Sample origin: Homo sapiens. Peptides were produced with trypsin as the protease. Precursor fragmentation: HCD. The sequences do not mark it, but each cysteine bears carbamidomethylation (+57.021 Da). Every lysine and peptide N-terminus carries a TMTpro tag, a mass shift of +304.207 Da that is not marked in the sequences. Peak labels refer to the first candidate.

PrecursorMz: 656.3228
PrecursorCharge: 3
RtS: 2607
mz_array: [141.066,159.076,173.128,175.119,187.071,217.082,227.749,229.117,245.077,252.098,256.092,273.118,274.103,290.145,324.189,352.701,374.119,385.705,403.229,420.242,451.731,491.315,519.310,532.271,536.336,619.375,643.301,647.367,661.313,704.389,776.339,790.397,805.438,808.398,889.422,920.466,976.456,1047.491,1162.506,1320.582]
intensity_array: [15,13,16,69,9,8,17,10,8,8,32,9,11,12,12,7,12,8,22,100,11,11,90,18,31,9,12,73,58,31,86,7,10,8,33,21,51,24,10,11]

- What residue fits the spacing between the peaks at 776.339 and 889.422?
  The spacing of 113.083 matches leucine or isoleucine (L/I), whose residue mass is 113.084.

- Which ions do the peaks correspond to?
  175.119 is y1, 290.145 is y2, 403.229 is y3, 532.271 is y4, 661.313 is y5, 776.339 is y6, 889.422 is y7, 976.456 is y8, 1047.491 is y9, 1320.582 is y12, 420.242 is b1, 519.310 is b2, 647.367 is b3, 704.389 is b4, 805.438 is b5, 920.466 is b6, 273.118 is y2-NH3, 643.301 is y5-H2O, 491.315 is a2, 619.375 is a3, 141.066 is internal-GT-H2O, 159.076 is internal-GT, 187.071 is internal-DA, 217.082 is internal-TD, 229.117 is internal-LD, 245.077 is internal-DE, 256.092 is internal-GTD-H2O, 274.103 is internal-GTD, 374.119 is internal-DEE

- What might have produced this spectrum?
  DVQGTDASLDEELDR
Assignment confidence: almost certain, 99%